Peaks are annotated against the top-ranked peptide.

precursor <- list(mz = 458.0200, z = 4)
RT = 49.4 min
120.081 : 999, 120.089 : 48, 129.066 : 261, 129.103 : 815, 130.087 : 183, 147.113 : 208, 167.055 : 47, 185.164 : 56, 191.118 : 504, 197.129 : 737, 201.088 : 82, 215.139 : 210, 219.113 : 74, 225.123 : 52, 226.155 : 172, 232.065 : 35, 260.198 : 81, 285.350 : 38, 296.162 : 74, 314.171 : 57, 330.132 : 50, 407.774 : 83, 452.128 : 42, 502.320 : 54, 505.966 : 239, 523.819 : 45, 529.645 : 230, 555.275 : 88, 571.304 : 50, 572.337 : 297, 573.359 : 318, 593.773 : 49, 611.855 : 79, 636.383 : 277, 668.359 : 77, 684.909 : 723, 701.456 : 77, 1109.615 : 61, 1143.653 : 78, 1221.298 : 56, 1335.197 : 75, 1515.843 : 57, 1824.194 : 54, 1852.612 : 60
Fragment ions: 147.11 -> y1 +K, 260.20 -> y2 +L, 502.32 -> y4 +EL, 573.36 -> y5 +A, 701.46 -> y6 +K, 407.77 -> y7 2+ +L, 1143.65 -> y10 +AEE, 572.34 -> y10 2+, 636.38 -> y11 2+ +K, 684.91 -> y12 2+ +P, 505.97 -> y13 3+ +F, 529.65 -> y14 3+ +A, 314.17 -> b3 +EIA, 129.10 -> y1-H2O, 130.09 -> y1-NH3, 225.12 -> b2-H2O, 296.16 -> b3-H2O, 215.14 -> a2, 191.12 -> AF-CO internal, 201.09 -> AE internal, 219.11 -> AF internal, 226.16 -> PK internal, 330.13 -> AEE internal, 555.28 -> PKAEE internal, 668.36 -> PKAEEL internal, 120.08 -> F immonium
Shortlist:
1. EIAFPKAEELKAELLK | very likely, 90%
Mods: none
Molecular formula: C85H141N19O25
Precursor error: +8.9 ppm
Share of listed intensity explained: 77%
Cleavages seen: 11 of 15
Source protein: STAM-binding protein (STAMBP, O95630)
Protein's organism: Homo sapiens
Neutral mass: 1828.051 Da

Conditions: This sample is of Homo sapiens origin. The digesting enzyme was trypsin. The fragmentation method was HCD.